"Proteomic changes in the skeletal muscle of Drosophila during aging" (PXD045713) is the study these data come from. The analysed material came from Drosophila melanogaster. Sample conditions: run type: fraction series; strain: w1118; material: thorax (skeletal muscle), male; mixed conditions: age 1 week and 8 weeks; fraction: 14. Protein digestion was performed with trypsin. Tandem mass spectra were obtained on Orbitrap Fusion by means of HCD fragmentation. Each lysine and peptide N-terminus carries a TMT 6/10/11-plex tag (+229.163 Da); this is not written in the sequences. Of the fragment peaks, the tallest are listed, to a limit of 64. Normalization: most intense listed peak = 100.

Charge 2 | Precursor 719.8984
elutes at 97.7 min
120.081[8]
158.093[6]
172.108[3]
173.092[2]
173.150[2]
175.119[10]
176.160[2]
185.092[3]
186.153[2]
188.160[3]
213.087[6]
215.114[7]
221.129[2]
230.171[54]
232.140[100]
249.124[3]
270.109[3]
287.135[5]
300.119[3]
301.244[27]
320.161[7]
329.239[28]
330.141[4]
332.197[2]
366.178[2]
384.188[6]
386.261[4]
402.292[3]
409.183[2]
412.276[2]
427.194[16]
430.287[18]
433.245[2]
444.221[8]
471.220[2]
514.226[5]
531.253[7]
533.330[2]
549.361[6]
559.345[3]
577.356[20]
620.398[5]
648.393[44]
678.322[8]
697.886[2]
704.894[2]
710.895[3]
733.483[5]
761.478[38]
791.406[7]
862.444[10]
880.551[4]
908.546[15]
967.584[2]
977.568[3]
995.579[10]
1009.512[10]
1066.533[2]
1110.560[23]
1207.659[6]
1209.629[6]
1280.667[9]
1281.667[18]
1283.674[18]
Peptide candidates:
- VTFALFSPDGR (confident)
Calculated mass: 1437.7819 Da; Error: +0.2 ppm; Share of listed intensity explained: 86%; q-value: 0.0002; Measured neutral mass: 1437.782 Da; Order taken from the database: P8-D9
Peaks accounted for: y1 at 175.119; y2 at 232.140; y4 at 444.221; y5 at 531.253; y6 at 678.322; y7 at 791.406; y8 at 862.444; y9 at 1009.512; y10 at 1110.560; b1 at 329.239; b2 at 430.287; b3 at 577.356; b4 at 648.393; b5 at 761.478; b6 at 908.546; b7 at 995.579; b9 at 1207.659; y1-NH3 at 158.093; y2-NH3 at 215.114; y3-NH3 at 330.141; y4-NH3 at 427.194; y5-NH3 at 514.226; b2-H2O at 412.276; b3-H2O at 559.345; b7-H2O at 977.568; a1 at 301.244; a2 at 402.292; a3 at 549.361; a4 at 620.398; a5 at 733.483; a6 at 880.551; a7 at 967.584; precursor-H2O^2 at 710.895; int(SP) at 185.092; int(PD) at 213.087; int(TF-CO) at 221.129; int(TF) at 249.124; int(PDG) at 270.109; int(SPD) at 300.119; int(TFA) at 320.161; int(FAL) at 332.197; int(TFAL) at 433.245; imm(F) at 120.081; whole tag at 230.171